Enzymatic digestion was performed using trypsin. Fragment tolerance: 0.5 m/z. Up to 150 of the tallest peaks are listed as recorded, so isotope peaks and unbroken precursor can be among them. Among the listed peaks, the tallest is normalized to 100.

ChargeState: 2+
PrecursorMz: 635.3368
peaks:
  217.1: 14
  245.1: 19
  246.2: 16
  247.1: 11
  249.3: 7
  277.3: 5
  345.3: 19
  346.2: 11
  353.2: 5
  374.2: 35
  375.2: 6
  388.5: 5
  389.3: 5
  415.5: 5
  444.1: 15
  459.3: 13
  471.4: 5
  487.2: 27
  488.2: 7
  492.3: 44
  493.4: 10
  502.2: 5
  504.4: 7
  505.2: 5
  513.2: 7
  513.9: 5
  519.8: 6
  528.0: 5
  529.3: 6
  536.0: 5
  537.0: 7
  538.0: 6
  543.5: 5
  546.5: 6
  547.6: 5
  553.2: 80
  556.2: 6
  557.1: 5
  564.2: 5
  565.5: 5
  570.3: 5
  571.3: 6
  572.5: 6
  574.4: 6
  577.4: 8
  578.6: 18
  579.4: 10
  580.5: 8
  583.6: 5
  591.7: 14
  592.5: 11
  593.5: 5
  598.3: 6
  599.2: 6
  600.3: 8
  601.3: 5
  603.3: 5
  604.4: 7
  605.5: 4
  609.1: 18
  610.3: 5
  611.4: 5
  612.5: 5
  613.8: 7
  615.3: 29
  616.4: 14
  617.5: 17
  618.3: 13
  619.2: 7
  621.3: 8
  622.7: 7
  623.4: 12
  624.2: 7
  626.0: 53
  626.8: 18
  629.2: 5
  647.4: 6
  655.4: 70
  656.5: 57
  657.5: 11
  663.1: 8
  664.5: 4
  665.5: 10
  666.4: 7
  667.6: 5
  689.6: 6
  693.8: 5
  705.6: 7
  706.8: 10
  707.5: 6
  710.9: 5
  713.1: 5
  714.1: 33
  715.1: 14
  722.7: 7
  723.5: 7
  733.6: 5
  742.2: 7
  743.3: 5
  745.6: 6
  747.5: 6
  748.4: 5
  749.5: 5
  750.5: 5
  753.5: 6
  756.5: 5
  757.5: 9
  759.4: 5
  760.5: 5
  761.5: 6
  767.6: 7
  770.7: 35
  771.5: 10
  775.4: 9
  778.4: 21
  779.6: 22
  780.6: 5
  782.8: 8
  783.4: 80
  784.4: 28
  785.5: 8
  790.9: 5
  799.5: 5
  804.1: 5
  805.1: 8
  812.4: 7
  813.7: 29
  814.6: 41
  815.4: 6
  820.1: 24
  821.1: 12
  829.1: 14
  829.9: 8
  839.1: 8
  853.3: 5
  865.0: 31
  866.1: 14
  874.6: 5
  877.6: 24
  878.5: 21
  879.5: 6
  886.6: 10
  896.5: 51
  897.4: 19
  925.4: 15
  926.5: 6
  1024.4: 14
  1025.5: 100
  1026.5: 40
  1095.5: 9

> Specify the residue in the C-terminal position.
Arginine, i.e. R.

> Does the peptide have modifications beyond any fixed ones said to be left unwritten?
None to report.

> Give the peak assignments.
217.1 [a2], 245.1 [b2], 246.2 [y2], 345.3 [y3], 374.2 [b3], 375.2 [b3+i], 459.3 [a4], 487.2 [b4], 488.2 [b4+i], 492.3 [y4], 493.4 [y4+i], 598.3 [b5-NH3], 615.3 [b5], 616.4 [b5+i], 626.0 [prec-H2O²⁺], 655.4 [y5], 778.4 [b6], 783.4 [y6], 784.4 [y6+i], 896.5 [y7], 897.4 [y7+i], 925.4 [b7], 926.5 [b7+i], 1024.4 [b8], 1025.5 [y8], 1026.5 [y8+i], 1095.5 [b9]

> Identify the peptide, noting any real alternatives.
1. LMEIQYFVAR, confident